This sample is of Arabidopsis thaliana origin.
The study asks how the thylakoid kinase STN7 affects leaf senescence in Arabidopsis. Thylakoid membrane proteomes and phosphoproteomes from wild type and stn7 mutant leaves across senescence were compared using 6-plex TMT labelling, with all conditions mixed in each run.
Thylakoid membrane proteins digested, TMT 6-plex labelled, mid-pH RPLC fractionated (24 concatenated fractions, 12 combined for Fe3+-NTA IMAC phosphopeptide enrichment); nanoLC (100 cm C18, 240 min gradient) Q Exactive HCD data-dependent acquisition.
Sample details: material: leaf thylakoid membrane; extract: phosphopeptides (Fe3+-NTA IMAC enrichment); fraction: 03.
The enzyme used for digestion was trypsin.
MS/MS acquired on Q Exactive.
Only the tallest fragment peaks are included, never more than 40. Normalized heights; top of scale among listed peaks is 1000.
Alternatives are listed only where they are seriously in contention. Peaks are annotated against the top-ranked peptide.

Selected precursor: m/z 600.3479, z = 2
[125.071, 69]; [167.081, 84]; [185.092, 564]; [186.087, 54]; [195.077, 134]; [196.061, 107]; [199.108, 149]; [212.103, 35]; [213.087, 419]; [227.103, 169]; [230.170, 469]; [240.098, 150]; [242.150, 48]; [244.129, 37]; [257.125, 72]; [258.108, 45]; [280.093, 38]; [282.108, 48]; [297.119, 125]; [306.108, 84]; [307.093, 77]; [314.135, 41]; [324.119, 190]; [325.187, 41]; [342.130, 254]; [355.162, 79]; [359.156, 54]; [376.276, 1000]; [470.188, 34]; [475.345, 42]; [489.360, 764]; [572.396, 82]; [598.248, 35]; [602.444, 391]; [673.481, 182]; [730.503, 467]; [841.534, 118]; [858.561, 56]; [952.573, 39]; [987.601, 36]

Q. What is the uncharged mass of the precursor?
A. With 1.00728 as the proton mass, (m/z − 1.00728) × 2 = 1198.681 Da.

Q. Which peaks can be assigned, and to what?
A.
ion	m/z
a2	185.09
internal QG	186.09
b2-H2O	195.08
internal PE-CO	199.11
b2	213.09
internal PE	227.10
cleaved tag	230.17
internal EQ-H2O	240.10
internal GAL	242.15
internal QGA	257.13
internal EQ	258.11
a3	314.14
b3-H2O	324.12
b3	342.13
internal PEQ	355.16
y1	376.28
b4	470.19
y2	489.36
b6	598.25
y3	602.44
y4	673.48
y5	730.50
y6-NH3	841.53
y6	858.56
y7	987.60

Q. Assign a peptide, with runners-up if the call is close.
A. DPEQGALLK(tmt)
Confidence in the match: firm

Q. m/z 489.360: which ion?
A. The identity of the m/z 489.360 peak is y2: the last 2 residues (LK), charge 1+.

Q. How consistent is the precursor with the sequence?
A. The error is +4.3 ppm relative to the theoretical m/z of 600.3453.

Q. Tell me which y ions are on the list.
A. y1, y2, y3, y4, y5, y6 and y7.